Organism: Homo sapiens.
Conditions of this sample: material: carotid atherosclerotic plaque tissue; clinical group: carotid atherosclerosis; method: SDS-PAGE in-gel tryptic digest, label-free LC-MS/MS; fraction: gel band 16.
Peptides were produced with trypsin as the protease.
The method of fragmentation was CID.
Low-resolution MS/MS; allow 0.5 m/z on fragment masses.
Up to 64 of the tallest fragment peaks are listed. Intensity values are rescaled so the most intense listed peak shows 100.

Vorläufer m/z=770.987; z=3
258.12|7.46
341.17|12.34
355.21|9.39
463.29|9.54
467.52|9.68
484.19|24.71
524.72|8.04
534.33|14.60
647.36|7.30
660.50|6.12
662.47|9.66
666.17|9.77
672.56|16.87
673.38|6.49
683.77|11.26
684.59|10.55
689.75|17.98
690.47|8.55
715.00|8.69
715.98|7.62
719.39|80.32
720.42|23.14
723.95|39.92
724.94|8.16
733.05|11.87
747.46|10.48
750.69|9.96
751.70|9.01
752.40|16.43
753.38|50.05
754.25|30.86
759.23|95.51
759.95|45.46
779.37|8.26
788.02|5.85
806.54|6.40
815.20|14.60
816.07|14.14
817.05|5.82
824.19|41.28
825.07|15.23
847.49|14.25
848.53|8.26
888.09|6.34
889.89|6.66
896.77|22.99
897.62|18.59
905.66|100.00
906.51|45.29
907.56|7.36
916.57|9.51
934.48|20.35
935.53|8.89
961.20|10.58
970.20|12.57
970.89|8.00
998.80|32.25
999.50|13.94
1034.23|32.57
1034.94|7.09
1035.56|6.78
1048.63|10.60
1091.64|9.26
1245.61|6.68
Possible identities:
  EDAGEYEC[Propionamide]HASNSQGQASASAK, probability 0.65
Precursor neutral mass: 2309.939 Da
Ion assignments: 905.66 y17++, 759.23 y15++, 719.39 y8, 824.19 y16++, 723.95 b13-H2O++, 1034.23 y20++, 998.80 y19++, 484.19 b5-H2O, 720.42 y8 iso1, 934.48 y10, 689.75 b12++ or y20+++, 672.56 y14++, 534.33 y6, 847.49 y9, 970.20 y18++, 733.05 b13++, 1048.63 y11, 666.17 y19+++, 662.47 y7, 463.29 y5, 355.21 b4-H2O, 1091.64 y21++, 935.53 y10 iso1, 848.53 y9 iso1, 524.72 y11++, 1245.61 b11-H2O, 788.02 b14-H2O++